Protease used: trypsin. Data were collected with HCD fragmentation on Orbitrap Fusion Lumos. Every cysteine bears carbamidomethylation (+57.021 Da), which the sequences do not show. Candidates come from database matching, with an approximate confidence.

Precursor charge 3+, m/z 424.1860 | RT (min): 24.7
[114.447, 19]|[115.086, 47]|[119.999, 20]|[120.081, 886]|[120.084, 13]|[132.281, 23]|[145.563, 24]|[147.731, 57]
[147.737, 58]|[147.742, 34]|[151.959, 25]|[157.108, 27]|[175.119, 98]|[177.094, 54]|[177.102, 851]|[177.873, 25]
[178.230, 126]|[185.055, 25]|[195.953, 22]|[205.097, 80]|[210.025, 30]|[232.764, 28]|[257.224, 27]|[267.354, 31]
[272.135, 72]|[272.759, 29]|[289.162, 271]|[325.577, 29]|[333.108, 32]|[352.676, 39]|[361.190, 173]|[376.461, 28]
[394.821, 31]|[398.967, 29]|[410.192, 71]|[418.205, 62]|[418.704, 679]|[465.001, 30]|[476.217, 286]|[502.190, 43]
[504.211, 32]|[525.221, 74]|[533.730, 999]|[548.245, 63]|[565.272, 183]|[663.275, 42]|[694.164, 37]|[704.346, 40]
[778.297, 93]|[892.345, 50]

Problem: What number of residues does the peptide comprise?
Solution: 10 residues in total.

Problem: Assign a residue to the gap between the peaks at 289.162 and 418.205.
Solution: The interval measures 129.043 and matches glutamate (E), residue mass 129.043.

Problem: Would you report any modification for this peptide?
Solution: Nope.

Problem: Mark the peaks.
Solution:
y1+: 175.119
y2+: 289.162
y3+: 418.205
y4+: 565.272
y5++: 361.190
y6++: 418.704
y7++: 476.217
y8++: 533.730
b2+: 205.097
y1-H2O+: 157.108
y2-NH3+: 272.135
y4-NH3+: 548.245
y5-NH3+: 704.346
y5-NH3++: 352.676
y6-NH3++: 410.192
y8-NH3++: 525.221
a2+: 177.102
int. DDDR: 502.190
imm(F): 120.081

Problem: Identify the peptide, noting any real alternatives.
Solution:
#1 GFDDDRFENR [secure, 99%]

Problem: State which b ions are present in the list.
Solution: b2.

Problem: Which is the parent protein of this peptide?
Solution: Uncharacterized protein (A0A8W8MB13, Magallana gigas), residues 21 to 30 (shared; other genes: 1).

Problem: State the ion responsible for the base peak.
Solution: The annotation at m/z 533.730 is y8++, which stands for the last 8 residues (DDDRFENR), charge 2+.

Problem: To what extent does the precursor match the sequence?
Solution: The calculated m/z comes out at 424.1864, for an error of -1.0 ppm.